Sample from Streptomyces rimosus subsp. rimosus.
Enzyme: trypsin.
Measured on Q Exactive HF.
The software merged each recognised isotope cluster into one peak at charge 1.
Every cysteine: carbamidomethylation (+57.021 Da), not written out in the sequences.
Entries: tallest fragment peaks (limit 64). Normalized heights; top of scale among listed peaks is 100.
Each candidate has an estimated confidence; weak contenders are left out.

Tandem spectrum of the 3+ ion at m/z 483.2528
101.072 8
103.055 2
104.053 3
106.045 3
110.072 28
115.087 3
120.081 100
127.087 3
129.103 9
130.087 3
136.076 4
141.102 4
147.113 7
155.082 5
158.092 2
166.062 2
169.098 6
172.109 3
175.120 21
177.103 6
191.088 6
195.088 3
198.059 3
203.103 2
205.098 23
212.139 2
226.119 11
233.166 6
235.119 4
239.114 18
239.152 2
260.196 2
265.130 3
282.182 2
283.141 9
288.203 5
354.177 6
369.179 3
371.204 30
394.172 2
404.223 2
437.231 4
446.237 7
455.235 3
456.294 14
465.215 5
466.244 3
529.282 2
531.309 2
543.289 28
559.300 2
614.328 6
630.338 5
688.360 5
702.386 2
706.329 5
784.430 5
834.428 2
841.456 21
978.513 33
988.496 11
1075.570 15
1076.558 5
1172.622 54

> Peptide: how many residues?
Its length is 15 residues.

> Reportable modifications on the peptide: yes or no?
The answer is no.

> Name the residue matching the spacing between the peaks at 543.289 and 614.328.
The gap equals 71.039 and corresponds to alanine (A), which has a residue mass of 71.037.

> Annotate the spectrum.
y1 +R at 175.120, y4 +GVD at 446.237, y5 +P at 543.289, y6 +A at 614.328, y8 +GI at 784.430, y9 +G at 841.456, y10 +H at 978.513, y11 +P at 1075.570, y12 +P at 1172.622, b2 +FG at 205.098, b9 at 834.428, y1-NH3 at 158.092, y3-H2O at 371.204, y11-H2O(2+) at 529.282, a2 at 177.103, int PG-CO at 127.087, int AP-CO at 141.102, int PG at 155.082, int AP at 169.098, int HG at 195.088, int GAP at 226.119, int PH at 235.119, int IAP at 282.182, int PGVD at 369.179, int PPHGGI at 559.300, imm. H at 110.072, imm. F at 120.081

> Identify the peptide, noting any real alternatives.
FGAPPHGGIAPGVDR (confident, 99%)

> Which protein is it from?
Aspartate--tRNA ligase (aspS, A0ABY3Z2Y7), residues 521 to 535.

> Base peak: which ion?
mz=120.081; ion=imm. F; description=the immonium ion of phenylalanine

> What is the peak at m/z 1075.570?
Identity of m/z 1075.570: y11 - the last 11 residues (PHGGIAPGVDR), charge 1+.